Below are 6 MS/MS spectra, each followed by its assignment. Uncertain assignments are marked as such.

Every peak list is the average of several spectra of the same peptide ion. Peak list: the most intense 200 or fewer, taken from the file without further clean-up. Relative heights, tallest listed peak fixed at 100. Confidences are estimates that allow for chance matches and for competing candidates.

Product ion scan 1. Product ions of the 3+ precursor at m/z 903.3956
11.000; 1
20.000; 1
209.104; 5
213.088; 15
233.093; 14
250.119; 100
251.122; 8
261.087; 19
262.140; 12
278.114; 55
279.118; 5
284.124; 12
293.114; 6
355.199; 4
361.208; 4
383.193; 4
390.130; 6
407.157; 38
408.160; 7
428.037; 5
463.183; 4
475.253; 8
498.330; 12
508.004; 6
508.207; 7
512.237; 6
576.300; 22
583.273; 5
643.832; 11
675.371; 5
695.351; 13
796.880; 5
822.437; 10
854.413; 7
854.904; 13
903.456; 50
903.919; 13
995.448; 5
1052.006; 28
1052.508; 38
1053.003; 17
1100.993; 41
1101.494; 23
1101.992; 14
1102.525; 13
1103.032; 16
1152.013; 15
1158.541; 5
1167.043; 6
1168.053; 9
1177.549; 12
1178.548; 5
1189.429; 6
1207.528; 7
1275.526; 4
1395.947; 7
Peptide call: NYETPDAVEASQKGS[Phospho]NDFVTNVDK, 50%; alternatively NYETPDAVEAS[Phospho]QKGSNDFVTNVDK, 35%
The fragments leave the site open.
Annotated peaks for the leading candidate:
- 250.119: a2
- 278.114: b2
- 1100.993: y20^2
- 1052.508: y20-98^2 M+1
- 407.157: b3
- 1052.006: y20-98^2
- 1101.494: y20^2 M+1
- 576.300: y5
- 261.087: b2-17
- 1053.003: y20-98^2 M+2
- 1103.032: y21-98^2 M+1
- 213.088: internal PD
- 1101.992: y20^2 M+2
- 1102.525: y21-98^2
- 262.140: y2
- 1177.549: y11-98
- 284.124: internal PDA
- 822.437: y7
- 475.253: y4
- 251.122: a2 M+1
- 1207.528: y22-17^2
- 408.160: b3 M+1
- 508.207: b4
- 1167.043: y22-98^2
- 293.114: internal YE
- 390.130: b3-17
- 512.237: internal PDAVE
- 279.118: b2 M+1
- 1178.548: y11-98 M+1
- 583.273: internal PDAVEA
- 675.371: y6
- 361.208: y3
- 383.193: internal PDAV
- 1275.526: y11

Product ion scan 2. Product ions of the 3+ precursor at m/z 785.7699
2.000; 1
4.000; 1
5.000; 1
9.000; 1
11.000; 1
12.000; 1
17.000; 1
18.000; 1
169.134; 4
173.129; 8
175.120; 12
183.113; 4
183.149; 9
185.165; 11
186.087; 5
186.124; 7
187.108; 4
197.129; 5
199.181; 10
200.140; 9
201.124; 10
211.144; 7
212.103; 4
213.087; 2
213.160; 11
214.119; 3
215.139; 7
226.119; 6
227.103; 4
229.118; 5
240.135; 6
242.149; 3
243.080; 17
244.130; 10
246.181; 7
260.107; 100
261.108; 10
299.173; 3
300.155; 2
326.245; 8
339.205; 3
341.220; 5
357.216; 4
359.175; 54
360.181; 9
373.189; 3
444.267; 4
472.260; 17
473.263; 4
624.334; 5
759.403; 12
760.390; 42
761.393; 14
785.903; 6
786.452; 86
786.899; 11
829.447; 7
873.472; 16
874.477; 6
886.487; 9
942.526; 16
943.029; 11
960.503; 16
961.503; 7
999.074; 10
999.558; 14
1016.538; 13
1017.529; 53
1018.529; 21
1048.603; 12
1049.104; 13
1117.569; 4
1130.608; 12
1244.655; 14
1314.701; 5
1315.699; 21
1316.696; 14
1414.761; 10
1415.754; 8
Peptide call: MQVILLDKVANLGSLGDQVN[Deamidated]VK, 99%
PTMs: deamidation on N20; Bonds covered: 13 of 21
Annotated peaks:
- 260.107: b2
- 359.175: b3
- 1017.529: y10
- 760.390: y7
- 1315.699: y13
- 1018.529: y10 M+1
- 243.080: b2-17
- 472.260: b4
- 960.503: y9
- 942.526: y18^2
- 873.472: y8
- 761.393: y7 M+1
- 1244.655: y12
- 1316.696: y13 M+1
- 1049.104: y20^2 M+1
- 1048.603: y20^2
- 1130.608: y11
- 213.160: internal VI
- 943.029: y18^2 M+1
- 185.165: internal VI-28
- 244.130: internal DK
- 201.124: internal SL
- 261.108: b2 M+1
- 1414.761: y14
- 999.074: y19^2
- 360.181: b3 M+1
- 173.129: internal SL-28
- 326.245: internal VIL
- 1415.754: y14 M+1
- 829.447: y16^2
- 246.181: y2
- 961.503: y9 M+1
- 874.477: y8 M+1
- 229.118: internal LD
- 186.087: internal AN
- 341.220: internal QVI
- 444.267: a4
- 357.216: internal LDK
- 183.113: internal SL-18
- 473.263: b4 M+1
- 299.173: internal ANL

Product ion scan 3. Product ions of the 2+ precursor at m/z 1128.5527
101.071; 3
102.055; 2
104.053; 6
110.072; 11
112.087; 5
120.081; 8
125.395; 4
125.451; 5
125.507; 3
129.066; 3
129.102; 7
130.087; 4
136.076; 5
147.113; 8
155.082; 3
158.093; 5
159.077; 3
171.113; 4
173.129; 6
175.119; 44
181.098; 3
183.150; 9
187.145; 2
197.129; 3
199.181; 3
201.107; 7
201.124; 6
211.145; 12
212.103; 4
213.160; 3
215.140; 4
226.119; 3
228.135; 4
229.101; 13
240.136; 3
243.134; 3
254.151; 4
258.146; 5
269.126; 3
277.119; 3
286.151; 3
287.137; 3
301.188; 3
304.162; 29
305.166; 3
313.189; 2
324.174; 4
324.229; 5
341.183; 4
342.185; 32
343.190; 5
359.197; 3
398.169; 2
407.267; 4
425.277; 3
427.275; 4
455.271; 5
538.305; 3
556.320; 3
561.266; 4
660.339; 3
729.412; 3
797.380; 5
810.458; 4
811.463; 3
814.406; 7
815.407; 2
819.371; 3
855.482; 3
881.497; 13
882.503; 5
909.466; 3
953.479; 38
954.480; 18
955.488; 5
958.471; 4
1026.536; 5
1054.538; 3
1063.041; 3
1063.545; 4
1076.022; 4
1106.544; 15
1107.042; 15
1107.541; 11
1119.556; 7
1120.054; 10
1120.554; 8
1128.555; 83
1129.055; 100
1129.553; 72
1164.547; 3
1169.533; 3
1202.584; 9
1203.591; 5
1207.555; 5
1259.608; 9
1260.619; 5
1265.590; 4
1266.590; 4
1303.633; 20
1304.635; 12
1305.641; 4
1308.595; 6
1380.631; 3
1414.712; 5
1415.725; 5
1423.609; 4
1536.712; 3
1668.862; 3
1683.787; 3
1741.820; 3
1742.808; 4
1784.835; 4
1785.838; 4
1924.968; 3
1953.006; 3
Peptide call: MPIITFIDTPGAYPGVGAEER, carrying a sodium ion in place of a proton (+21.982 Da) at an undetermined site, 99%
Annotated peaks:
- 1129.055: p^2 M+1
- 1128.555: p^2
- 1129.553: p^2 M+2
- 175.119: y1
- 953.479: b8
- 342.185: b3
- 304.162: y2
- 1303.633: y13
- 954.480: b8 M+1
- 229.101: b2
- 211.145: internal PI
- 1304.635: y13 M+1
- 1120.054: p-18^2 M+1
- 1202.584: y12
- 183.150: internal PI-28
- 120.081: imm. F
- 1120.554: p-18^2 M+2
- 201.107: a2
- 814.406: y8
- 1119.556: p-18^2
- 104.053: imm. M
- 455.271: b4
- 324.229: internal PII
- 112.087: imm. R-17
- 136.076: imm. Y
- 797.380: y8-17
- 158.093: y1-17
- 1026.536: a9
- 955.488: b8 M+2
- 1203.591: y12 M+1
- 343.190: b3 M+1
- 427.275: a4
- 1784.835: y17-17
- 324.174: b3-18
- 1785.838: y17-17 M+1
- 228.135: internal VGA
- 1423.609: y14-17
- 215.140: internal IT
- 254.151: internal PGV
- 1305.641: y13 M+2
- 561.266: y5
- 1063.545: y20^2 M+1
- 1683.787: y16-17
- 660.339: y6
- 197.129: internal IT-18
- 1063.041: y20^2
- 286.151: y2-18
- 1054.538: b9
- 287.137: y2-17
- 425.277: internal PIIT
- 155.082: internal PG
- 101.071: internal GA-28
- 305.166: y2 M+1
- 556.320: b5
- 226.119: internal PGA
- 538.305: b5-18
- 1536.712: y15-17
- 129.066: internal GA
- 187.145: internal IT-28
- 815.407: y8 M+1
- 398.169: internal FID[Cation:Na]
- 102.055: imm. E

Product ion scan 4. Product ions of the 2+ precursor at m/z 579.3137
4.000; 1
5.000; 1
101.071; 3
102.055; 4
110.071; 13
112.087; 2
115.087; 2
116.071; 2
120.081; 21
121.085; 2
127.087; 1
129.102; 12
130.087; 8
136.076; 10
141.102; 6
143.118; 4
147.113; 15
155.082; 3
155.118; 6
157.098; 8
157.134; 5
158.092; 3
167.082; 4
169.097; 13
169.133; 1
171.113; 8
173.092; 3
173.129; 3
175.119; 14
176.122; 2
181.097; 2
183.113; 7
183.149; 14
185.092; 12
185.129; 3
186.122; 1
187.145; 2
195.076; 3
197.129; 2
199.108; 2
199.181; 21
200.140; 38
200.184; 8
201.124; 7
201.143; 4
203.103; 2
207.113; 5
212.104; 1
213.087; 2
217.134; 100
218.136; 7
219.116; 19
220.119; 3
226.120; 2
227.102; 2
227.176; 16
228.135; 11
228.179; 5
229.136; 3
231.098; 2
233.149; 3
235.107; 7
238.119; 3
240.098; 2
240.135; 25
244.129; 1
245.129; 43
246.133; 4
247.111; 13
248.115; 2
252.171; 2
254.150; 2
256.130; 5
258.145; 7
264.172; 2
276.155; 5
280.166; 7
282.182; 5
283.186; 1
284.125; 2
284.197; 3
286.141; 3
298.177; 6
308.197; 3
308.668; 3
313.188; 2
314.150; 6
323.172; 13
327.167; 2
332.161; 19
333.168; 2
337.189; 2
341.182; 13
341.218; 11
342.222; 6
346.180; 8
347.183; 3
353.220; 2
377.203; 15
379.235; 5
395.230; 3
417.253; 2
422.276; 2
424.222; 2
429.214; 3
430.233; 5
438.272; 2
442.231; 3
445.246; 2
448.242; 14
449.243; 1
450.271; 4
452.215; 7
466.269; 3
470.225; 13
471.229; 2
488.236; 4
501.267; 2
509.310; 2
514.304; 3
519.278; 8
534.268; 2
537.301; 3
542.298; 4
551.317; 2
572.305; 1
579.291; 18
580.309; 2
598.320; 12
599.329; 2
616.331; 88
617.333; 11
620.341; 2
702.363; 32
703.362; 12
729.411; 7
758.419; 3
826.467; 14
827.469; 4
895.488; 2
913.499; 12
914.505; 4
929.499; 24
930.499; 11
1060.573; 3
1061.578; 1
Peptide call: PFSPLPAATEK, 99%
PTMs: none; Bonds covered: 10 of 10
Annotated peaks:
- 217.134: a2
- 616.331: y6
- 245.129: b2
- 240.135: internal PAA
- 120.081: imm. F
- 332.161: b3
- 377.203: y3
- 147.113: y1
- 448.242: y4
- 826.467: y8
- 341.182: internal PAAT
- 470.225: internal PAATE
- 169.097: internal PA
- 185.092: internal SP
- 913.499: y9
- 598.320: y6-18
- 129.102: y1-18
- 617.333: y6 M+1
- 157.098: internal SP-28
- 519.278: y5
- 130.087: y1-17
- 218.136: a2 M+1
- 258.145: y2-18
- 280.166: internal SPL-18
- 729.411: y7
- 235.107: internal FS
- 314.150: b3-18
- 298.177: internal SPL
- 141.102: internal PA-28
- 282.182: internal LPA
- 276.155: y2
- 207.113: internal FS-28
- 430.233: y4-18
- 379.235: internal PLPA
- 542.298: b5
- 914.505: y9 M+1
- 827.469: y8 M+1
- 246.133: b2 M+1
- 450.271: internal PLPAA
- 102.055: imm. E
- 167.082: internal SP-18
- 395.230: internal SPLP
- 1060.573: y10
- 308.197: internal PLP
- 173.092: internal AT
- 429.214: b4
- 155.082: internal AT-18
- 308.668: y6^2
- 514.304: a5
- 551.317: internal PLPAAT
- 213.087: internal TE-18
- 895.488: y9-18
- 333.168: b3 M+1
- 226.120: internal AAT-18
- 231.098: internal TE
- 353.220: internal LPAA
- 203.103: internal TE-28
- 471.229: internal PAATE M+1
- 501.267: y5-18
- 445.246: internal FSPL
- 599.329: y6-18 M+1
- 121.085: imm. F M+1
- 449.243: y4 M+1
- 283.186: internal LPA M+1
- 1061.578: y10 M+1
- 244.129: internal AAT

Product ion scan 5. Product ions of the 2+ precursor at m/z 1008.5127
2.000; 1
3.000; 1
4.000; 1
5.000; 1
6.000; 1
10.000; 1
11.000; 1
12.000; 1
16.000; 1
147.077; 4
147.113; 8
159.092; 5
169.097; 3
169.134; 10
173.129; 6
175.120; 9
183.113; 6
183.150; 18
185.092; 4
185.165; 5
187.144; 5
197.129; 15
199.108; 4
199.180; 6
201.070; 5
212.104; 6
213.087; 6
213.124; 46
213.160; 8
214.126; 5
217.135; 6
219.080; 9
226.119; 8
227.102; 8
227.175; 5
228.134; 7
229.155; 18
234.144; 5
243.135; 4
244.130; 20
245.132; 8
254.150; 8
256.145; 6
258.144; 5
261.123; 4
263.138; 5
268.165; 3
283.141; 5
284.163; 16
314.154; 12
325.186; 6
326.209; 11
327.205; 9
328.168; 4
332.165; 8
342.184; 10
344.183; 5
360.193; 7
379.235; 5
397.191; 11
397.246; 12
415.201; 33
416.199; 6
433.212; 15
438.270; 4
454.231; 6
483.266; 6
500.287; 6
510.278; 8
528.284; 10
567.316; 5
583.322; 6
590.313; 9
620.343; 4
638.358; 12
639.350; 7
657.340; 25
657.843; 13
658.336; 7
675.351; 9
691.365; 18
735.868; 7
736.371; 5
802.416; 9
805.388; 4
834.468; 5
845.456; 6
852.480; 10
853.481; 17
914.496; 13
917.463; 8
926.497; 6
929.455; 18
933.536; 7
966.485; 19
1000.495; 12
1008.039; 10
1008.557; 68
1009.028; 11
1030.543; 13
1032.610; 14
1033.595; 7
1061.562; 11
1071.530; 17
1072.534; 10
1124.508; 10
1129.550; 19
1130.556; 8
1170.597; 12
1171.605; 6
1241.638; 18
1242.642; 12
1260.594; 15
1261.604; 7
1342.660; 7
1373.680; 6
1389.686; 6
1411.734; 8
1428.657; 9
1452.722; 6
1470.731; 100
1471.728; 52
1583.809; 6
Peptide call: MSLTLPLMYFQTGADLSK, 99%
PTMs: none; Bonds covered: 12 of 17
Annotated peaks:
- 1470.731: y13
- 1471.728: y13 M+1
- 415.201: b4-18
- 966.485: y9
- 1129.550: y10
- 691.365: y7
- 433.212: b4
- 1260.594: y11
- 314.154: b3-18
- 528.284: b5-18
- 342.184: internal PLM
- 219.080: b2
- 590.313: y6
- 1130.556: y10 M+1
- 332.165: b3
- 147.113: y1
- 1261.604: y11 M+1
- 735.868: y13^2
- 1452.722: y13-18
- 1583.809: y14
- 1373.680: y12
- 416.199: b4-18 M+1
- 736.371: y13^2 M+1
- 234.144: y2
- 201.070: b2-18

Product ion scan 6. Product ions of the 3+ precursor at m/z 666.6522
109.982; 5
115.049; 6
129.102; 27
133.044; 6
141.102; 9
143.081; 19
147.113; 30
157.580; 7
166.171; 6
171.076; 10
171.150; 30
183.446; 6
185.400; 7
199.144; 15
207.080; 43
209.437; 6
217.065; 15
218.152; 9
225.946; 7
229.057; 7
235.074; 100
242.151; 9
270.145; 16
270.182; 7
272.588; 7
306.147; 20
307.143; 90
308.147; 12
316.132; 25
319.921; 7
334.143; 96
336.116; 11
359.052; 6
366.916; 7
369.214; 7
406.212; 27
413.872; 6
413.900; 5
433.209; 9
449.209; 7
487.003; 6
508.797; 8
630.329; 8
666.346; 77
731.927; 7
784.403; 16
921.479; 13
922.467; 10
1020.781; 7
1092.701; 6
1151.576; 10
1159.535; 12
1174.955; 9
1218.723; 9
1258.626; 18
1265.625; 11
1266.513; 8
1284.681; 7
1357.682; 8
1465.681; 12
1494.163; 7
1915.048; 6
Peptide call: M[Oxidation]SVVVAEN[Deamidated]TEHHQLVC[Carbamidomethyl]K, 99%
PTMs: oxidation on M1, deamidation on N8 and carbamidomethylation on C16; Bonds covered: 9 of 16
Annotated peaks:
- 235.074: b2
- 334.143: b3
- 307.143: y2
- 207.080: a2
- 147.113: y1
- 171.150: internal VV-28
- 129.102: y1-18
- 406.212: y3
- 316.132: b3-18
- 306.147: a3
- 270.145: b3-64
- 784.403: y6
- 217.065: b2-18
- 199.144: internal VV
- 921.479: y7
- 308.147: y2 M+1
- 922.467: y7 M+1
- 171.076: b2-64
- 1151.576: y9
- 242.151: internal QL
- 433.209: b4
- 630.329: y5-17
- 270.182: internal VVA
- 369.214: b4-64
- 133.044: imm. C(cam)

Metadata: The sample analysed here came from Escherichia coli. For these spectra the fragmentation method was HCD.